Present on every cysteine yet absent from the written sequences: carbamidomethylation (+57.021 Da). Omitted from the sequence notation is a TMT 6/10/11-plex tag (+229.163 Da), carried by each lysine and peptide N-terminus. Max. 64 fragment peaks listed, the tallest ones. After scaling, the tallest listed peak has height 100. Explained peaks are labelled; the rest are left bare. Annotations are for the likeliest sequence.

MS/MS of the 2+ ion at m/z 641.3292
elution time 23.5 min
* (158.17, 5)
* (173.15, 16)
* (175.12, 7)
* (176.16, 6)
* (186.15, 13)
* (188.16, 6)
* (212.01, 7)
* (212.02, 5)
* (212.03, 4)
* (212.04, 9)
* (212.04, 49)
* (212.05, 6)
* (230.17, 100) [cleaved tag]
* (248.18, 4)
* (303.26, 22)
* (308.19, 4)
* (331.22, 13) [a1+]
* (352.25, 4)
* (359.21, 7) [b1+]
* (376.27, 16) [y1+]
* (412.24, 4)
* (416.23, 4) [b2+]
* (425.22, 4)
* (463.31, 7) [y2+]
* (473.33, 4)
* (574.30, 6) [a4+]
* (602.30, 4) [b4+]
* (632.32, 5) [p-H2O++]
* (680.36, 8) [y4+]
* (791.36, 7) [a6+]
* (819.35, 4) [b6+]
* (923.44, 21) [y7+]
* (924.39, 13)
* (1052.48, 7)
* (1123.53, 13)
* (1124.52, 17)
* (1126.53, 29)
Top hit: EGGEGCSK (very strong, 98%)
Formula: C46[13C]8H90N12[15N]2O19S
Explained intensity: 43%
Bonds covered: 5 of 7
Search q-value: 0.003
From protein: 17S U2 SnRNP complex component HTATSF1 (Htatsf1, Q8BGC0)
Organism: Mus musculus
Neutral mass: 1280.644 Da

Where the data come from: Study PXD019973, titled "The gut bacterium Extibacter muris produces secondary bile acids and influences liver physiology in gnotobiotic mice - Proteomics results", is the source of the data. Organism(s): Mus musculus. Recorded for this sample: material: liver. Protein cleavage by trypsin. The mass spectrometer used for acquisition was Q Exactive HF.